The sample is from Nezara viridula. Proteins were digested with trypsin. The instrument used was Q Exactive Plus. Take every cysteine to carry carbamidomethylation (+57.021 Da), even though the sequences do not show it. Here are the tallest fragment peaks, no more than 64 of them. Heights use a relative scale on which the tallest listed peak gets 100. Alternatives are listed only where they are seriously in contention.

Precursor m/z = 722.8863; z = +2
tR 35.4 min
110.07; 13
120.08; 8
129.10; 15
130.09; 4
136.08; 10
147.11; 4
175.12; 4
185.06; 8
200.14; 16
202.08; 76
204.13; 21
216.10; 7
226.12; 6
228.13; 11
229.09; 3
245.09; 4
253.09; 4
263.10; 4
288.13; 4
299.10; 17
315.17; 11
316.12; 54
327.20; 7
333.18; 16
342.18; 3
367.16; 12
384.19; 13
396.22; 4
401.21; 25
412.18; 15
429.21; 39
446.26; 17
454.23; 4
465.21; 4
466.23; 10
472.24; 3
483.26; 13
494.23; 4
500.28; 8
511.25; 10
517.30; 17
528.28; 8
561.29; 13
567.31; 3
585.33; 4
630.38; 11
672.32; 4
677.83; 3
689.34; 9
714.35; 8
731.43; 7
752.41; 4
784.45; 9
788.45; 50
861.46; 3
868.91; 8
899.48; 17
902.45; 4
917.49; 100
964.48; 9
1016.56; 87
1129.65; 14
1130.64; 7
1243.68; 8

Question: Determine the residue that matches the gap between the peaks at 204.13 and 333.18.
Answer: The separation is 129.05, consistent with glutamate (E) at residue mass 129.04.

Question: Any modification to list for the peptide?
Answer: The answer is no.

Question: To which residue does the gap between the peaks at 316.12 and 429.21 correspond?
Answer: Observed 113.09, residue mass 113.08, matched to leucine or isoleucine (L/I).

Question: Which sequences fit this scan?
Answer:
- SNNLVEGTLALEGK (99%)

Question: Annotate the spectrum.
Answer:
m/z 129.10: y1-H2O
m/z 130.09: y1-NH3
m/z 147.11: y1
m/z 185.06: b2-NH3
m/z 200.14: internal NL-CO
m/z 202.08: b2
m/z 204.13: y2
m/z 228.13: internal NL
m/z 229.09: internal NN
m/z 288.13: a3
m/z 299.10: b3-NH3
m/z 315.17: y3-H2O
m/z 316.12: b3
m/z 327.20: internal NLV
m/z 333.18: y3
m/z 342.18: internal NNL
m/z 401.21: a4
m/z 412.18: b4-NH3
m/z 429.21: b4
m/z 446.26: y4
m/z 500.28: a5
m/z 511.25: b5-NH3
m/z 517.30: y5
m/z 528.28: b5
m/z 630.38: y6
m/z 731.43: y7
m/z 788.45: y8
m/z 899.48: y9-H2O
m/z 917.49: y9
m/z 1016.56: y10
m/z 1129.65: y11
m/z 1243.68: y12

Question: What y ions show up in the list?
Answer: y1, y2, y3, y4, y5, y6, y7, y8, y9, y10, y11 and y12.